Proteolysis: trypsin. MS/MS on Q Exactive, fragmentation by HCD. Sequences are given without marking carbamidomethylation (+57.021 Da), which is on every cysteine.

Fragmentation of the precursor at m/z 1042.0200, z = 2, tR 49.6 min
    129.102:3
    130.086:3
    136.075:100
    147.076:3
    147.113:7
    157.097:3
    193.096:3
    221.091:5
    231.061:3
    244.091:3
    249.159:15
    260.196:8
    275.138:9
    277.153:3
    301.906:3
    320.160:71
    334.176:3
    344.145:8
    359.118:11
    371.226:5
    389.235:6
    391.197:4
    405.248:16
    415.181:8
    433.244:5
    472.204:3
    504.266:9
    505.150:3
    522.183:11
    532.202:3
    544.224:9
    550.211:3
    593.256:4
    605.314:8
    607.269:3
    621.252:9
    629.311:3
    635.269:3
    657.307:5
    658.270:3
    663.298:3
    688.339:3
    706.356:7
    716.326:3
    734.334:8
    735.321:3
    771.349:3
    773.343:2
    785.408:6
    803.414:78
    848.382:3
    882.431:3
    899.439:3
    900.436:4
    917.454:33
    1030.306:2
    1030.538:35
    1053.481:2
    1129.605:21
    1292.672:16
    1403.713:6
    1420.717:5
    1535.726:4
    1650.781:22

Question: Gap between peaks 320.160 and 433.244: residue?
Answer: The gap is 113.084, which matches leucine or isoleucine (L/I), residue mass 113.084.

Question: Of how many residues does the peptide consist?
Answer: It contains 18 residues.

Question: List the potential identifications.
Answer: VGYIN[+0.9840]DQYVLNPTTDELK 0.98

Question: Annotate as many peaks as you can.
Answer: 129.10 a2 | 130.09 y1-NH3 | 136.08 imm Y | 147.11 y1 | 157.10 b2 | 193.10 GY-CO internal | 221.09 GY internal | 231.06 N[+0.9840]D internal | 244.09 DQ internal | 249.16 YI-CO internal | 260.20 y2 | 277.15 YI internal | 320.16 b3 | 334.18 GYI internal | 344.15 IN[+0.9840]D internal | 359.12 N[+0.9840]DQ internal | 371.23 y3-H2O | 389.24 y3 | 391.20 QYV internal | 405.25 a4 | 415.18 PTTD internal | 433.24 b4 | 472.20 IN[+0.9840]DQ internal | 504.27 y4 | 522.18 N[+0.9840]DQY internal | 544.22 PTTDE internal | 605.31 y5 | 657.31 PTTDEL internal | 663.30 b6 | 688.34 y6-H2O | 706.36 y6 | 773.34 b7-H2O | 785.41 y7-H2O | 803.41 y7 | 882.43 y15^2 | 899.44 y8-H2O | 900.44 y8-NH3 | 917.45 y8 | 1030.54 y9 | 1053.48 b9 | 1129.61 y10 | 1292.67 y11 | 1403.71 y12-NH3 | 1420.72 y12 | 1650.78 y14

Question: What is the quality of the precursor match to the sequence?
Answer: +4.7 ppm, based on a calculated m/z of 1042.0151.

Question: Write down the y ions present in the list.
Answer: y1, y2, y3, y4, y5, y6, y7, y8, y9, y10, y11, y12, y14 and y15.